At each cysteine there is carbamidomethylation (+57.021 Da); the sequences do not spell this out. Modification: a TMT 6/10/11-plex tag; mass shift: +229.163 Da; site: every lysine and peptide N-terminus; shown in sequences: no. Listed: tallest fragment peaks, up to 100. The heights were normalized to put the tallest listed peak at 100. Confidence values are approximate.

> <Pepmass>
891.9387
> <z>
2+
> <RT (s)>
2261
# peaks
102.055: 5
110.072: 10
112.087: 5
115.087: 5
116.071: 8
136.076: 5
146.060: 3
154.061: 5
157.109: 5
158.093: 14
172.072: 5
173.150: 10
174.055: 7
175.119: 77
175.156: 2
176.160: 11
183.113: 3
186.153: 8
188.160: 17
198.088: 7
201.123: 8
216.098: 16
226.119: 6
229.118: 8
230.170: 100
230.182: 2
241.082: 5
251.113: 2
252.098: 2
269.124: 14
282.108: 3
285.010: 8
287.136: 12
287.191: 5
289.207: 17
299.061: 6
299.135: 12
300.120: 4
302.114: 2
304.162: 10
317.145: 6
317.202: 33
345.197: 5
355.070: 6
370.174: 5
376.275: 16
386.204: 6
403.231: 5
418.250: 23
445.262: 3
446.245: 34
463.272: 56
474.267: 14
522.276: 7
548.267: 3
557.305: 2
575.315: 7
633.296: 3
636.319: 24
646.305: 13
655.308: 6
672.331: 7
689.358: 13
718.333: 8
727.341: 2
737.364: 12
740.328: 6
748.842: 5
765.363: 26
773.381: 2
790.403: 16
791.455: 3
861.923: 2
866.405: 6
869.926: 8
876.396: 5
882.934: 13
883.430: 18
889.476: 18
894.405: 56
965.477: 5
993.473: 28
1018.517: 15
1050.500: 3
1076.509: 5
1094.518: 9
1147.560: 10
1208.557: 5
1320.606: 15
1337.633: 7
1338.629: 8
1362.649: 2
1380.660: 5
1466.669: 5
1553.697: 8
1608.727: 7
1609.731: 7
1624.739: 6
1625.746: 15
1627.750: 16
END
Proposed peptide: SEW[Trp->Kynurenin]EEVTNTAVER
Est. probability: 90%
Cleavages seen: 12 of 12 | Protein: Titin (Ttn, A2ASS6) | Protein's organism: Mus musculus | Observed mass: 1781.863 Da | Order not shown by the fragments: none
Explained peaks: y(1) at 175.12; y(2) at 304.16; y(3) at 403.23; y(4) at 474.27; y(5) at 575.32; y(6) at 689.36; y(7) at 790.40; y(8) at 889.48; y(9) at 1018.52; y(10) at 1147.56; y(11) at 1337.63; y(12) at 1466.67; b(1) at 317.20; b(2) at 446.25; b(3) at 636.32; b(4) at 765.36; b(5) at 894.41; b(6) at 993.47; b(7) at 1094.52; b(8) at 1208.56; b(10) at 1380.66; y(1)-H2O at 157.11; y(1)-NH3 at 158.09; y(2)-NH3 at 287.14; y(3)-NH3 at 386.20; y(5)-H2O at 557.31; y(6)-NH3 at 672.33; y(7)-NH3 at 773.38; y(11)-NH3 at 1320.61; b(5)-H2O at 876.40; b(7)-H2O at 1076.51; b(10)-H2O at 1362.65; a(1) at 289.21; a(2) at 418.25; a(4) at 737.36; a(5) at 866.41; a(6) at 965.48; parent-H2O++ at 882.93; parent-NH3++ at 883.43; int(VT-H2O) at 183.11; int(TN-H2O) at 198.09; int(VT) at 201.12; int(TN) at 216.10; int(EV) at 229.12; int(TNT-H2O) at 299.14; int(TNT) at 317.15; Imm-E at 102.06; Imm-R-NH3 at 112.09; cleaved tag at 230.17; y(11) isotope at 1338.63

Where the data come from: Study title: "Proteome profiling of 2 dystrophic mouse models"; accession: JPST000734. Organism: Mus musculus. Sample details: strain: C57BL/6 background; material: tibialis anterior muscle; health: mixed: healthy and Duchenne muscular dystrophy models; time: 80 weeks of age; multiplexed genotypes: wild type, mdx, mdx52 (3 mice each); fraction: IEF fraction 22. Enzyme: trypsin. Note that the data were acquired on Q Exactive with HCD fragmentation.